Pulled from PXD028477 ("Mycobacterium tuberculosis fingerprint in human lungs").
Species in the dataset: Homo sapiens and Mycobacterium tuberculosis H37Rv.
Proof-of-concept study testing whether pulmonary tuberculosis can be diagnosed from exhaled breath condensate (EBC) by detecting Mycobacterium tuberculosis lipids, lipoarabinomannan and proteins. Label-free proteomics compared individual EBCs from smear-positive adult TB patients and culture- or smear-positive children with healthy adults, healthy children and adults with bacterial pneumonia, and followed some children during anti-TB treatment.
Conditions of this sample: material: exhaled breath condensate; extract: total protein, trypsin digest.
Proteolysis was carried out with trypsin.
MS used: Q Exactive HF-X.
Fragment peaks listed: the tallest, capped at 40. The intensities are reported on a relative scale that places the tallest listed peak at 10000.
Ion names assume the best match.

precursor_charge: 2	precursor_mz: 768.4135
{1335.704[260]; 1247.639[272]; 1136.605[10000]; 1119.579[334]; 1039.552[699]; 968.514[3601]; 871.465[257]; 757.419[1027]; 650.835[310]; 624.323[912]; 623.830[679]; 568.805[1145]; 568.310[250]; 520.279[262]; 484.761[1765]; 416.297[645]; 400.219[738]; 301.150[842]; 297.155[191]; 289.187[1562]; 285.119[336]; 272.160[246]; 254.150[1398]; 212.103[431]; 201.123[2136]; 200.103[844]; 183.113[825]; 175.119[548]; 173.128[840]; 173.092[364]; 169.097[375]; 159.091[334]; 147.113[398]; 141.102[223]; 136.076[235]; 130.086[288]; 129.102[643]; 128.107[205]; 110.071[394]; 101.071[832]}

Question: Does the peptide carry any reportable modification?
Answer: No modification to report.

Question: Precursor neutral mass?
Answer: Subtract 1.00728 from the m/z and multiply the result by 2: 1534.812 Da.

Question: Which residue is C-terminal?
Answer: Arginine (R).

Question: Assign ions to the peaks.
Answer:
175.119 → y1
416.297 → y3
757.419 → y6
871.465 → y7
968.514 → y8
484.761 → y8(2+)
1039.552 → y9
520.279 → y9(2+)
1136.605 → y10
568.805 → y10(2+)
1335.704 → y12
201.123 → b2
272.160 → b3
400.219 → b4
568.310 → b6
1119.579 → y10-17
1247.639 → y11-17
623.830 → y11-18(2+)
624.323 → y11-17(2+)
183.113 → b2-18
254.150 → b3-18
173.128 → a2
141.102 → internal PA-28
169.097 → internal PA
173.092 → internal TA
200.103 → internal AQ
212.103 → internal PN
297.155 → internal AQP
301.150 → internal TAQ
101.071 → imm. Q

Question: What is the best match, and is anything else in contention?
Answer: VTAQPAPNPEDLKR, 99%